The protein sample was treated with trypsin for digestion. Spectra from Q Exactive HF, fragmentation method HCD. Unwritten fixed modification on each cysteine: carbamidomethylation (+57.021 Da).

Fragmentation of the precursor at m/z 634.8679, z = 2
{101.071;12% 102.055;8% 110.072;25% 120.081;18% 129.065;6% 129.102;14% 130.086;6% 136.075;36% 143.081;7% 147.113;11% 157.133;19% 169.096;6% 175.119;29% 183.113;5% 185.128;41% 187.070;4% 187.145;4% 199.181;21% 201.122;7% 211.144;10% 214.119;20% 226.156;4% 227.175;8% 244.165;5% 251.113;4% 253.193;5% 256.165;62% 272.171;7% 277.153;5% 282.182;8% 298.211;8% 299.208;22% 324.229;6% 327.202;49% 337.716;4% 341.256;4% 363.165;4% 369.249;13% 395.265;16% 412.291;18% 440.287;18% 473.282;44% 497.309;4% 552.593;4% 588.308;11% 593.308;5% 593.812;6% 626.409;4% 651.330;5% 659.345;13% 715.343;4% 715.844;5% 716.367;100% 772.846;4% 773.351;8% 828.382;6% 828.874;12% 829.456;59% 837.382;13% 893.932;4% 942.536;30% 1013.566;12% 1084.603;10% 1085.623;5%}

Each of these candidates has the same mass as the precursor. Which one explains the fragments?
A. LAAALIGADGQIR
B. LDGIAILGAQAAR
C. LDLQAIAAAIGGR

Best fit: A
Series b and y, matched ions: 13 for A, 1 for B and 2 for C.

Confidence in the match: confident
Peaks accounted for: 101.071 [imm. Q] | 129.065 [internal GA] | 143.081 [internal AA] | 157.133 [a2] | 175.119 [y1] | 185.128 [b2] | 187.070 [internal AD] | 199.181 [internal LI-CO] | 214.119 [internal AAA] | 227.175 [internal LI] | 256.165 [b3] | 298.211 [internal ALI] | 299.208 [a4] | 327.202 [b4] | 369.249 [internal AALI] | 412.291 [a5] | 440.287 [b5] | 473.282 [y4] | 588.308 [y5] | 659.345 [y6] | 716.367 [y7] | 829.456 [y8] | 942.536 [y9] | 1013.566 [y10] | 1084.603 [y11]